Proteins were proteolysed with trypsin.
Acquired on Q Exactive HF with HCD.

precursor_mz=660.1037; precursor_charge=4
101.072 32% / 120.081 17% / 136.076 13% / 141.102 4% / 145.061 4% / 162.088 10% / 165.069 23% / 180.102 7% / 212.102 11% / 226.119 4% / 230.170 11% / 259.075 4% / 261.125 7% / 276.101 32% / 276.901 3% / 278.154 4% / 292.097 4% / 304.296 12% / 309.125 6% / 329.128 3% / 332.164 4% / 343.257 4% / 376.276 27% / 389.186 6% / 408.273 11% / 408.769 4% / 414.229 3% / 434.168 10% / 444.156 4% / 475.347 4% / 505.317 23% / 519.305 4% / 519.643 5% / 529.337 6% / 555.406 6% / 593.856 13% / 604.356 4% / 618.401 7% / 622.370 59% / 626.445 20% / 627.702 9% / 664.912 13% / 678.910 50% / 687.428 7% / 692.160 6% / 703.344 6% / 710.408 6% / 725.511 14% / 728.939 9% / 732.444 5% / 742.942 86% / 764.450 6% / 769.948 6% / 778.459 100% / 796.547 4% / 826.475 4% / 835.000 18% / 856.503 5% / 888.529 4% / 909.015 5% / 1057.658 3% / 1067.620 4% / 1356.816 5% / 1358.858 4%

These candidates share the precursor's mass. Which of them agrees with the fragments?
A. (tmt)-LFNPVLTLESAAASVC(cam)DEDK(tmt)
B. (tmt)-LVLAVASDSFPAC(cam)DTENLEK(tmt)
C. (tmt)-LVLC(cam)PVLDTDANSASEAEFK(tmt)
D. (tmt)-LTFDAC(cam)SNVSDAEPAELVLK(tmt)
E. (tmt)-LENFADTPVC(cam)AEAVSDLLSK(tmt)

B ((tmt)-LVLAVASDSFPAC(cam)DTENLEK(tmt)). In terms of matched b and y ions, the counts are 3 for A, 10 for B, 3 for C, 2 for D and 2 for E.

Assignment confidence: near certain, 99%
Interpreted peaks: 376.276: y1, 505.317: y2, 626.445: b4, 120.081: Imm-F, 725.511: b5, 230.170: cleaved tag, 618.401: y3, 703.344: y10^2, 555.406: b3, 732.444: y4, 796.547: b6, 1067.620: b9-H2O, 343.257: b1